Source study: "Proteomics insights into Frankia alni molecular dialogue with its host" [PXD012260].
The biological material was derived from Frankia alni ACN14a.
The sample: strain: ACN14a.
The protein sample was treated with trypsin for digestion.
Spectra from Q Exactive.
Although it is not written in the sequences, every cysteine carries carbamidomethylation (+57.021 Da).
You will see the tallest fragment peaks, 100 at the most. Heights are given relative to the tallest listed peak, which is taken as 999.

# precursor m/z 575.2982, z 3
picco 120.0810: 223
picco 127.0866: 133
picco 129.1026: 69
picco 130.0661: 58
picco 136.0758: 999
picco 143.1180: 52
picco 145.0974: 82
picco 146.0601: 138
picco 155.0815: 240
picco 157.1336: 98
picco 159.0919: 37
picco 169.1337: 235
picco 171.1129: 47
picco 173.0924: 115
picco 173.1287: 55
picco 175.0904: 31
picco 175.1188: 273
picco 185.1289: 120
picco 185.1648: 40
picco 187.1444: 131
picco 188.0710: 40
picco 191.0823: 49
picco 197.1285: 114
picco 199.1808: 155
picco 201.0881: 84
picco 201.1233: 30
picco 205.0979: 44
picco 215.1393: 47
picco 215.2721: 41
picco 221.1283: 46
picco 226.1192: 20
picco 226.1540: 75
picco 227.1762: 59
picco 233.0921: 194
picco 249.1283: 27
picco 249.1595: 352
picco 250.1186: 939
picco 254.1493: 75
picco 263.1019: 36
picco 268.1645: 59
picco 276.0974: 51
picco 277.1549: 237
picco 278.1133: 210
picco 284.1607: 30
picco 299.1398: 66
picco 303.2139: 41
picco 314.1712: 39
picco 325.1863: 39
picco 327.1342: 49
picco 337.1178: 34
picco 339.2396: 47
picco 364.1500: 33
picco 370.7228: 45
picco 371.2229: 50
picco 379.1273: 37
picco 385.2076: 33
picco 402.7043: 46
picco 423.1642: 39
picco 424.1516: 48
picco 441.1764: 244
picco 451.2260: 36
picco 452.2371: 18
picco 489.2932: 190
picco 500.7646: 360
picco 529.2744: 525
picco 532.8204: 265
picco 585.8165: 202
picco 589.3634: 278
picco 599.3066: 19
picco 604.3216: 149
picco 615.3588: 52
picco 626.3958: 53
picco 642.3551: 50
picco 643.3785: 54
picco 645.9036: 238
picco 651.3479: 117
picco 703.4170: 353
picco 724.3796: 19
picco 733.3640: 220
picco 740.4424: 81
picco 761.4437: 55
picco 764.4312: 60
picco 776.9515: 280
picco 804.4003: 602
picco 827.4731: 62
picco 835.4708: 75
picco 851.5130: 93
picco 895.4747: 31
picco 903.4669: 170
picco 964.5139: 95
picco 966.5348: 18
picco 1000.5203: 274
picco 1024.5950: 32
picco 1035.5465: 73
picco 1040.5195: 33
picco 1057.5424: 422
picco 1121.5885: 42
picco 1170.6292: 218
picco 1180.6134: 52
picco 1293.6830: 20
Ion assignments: y1 +R at 175.1188, y2 +K at 303.2139, y3 +W at 489.2932, y4 +D at 604.3216, y5 +E at 733.3640, y6 +A at 804.4003, y6++ at 402.7043, y7 +V at 903.4669, y7++ at 452.2371, y8 +P at 1000.5203, y8++ at 500.7646, y9 +G at 1057.5424, y9++ at 529.2744, y10 +L at 1170.6292, y10++ at 585.8165, y11++ +L at 642.3551, b2 +NY at 278.1133, b3 +Y at 441.1764, y9-NH3 at 1040.5195, b3-H2O at 423.1642, b3-NH3 at 424.1516, a2 at 250.1186, int. GP-CO at 127.0866, int. LG-CO at 143.1180, int. GP at 155.0815, int. PV-CO at 169.1337, int. LG at 171.1129, int. AE-CO at 173.0924, int. PV at 197.1285, int. LL-CO at 199.1808, int. AE at 201.0881, int. LL at 227.1762, int. YL-CO at 249.1595, int. GPV at 254.1493, int. LGP at 268.1645, int. YL at 277.1549, int. YY-CO at 299.1398, int. GPVA at 325.1863, int. YY at 327.1342, immonium Y at 136.0758, immonium W at 159.0919
Suggested sequence: NYYLLGPVAEDWKR
Estimated probability: 99%
Mass error: -0.1 ppm; Intensity explained: 64%; Cleavages seen: 12 of 13; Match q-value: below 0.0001; Species: Frankia alni; Observed mass: 1722.873 Da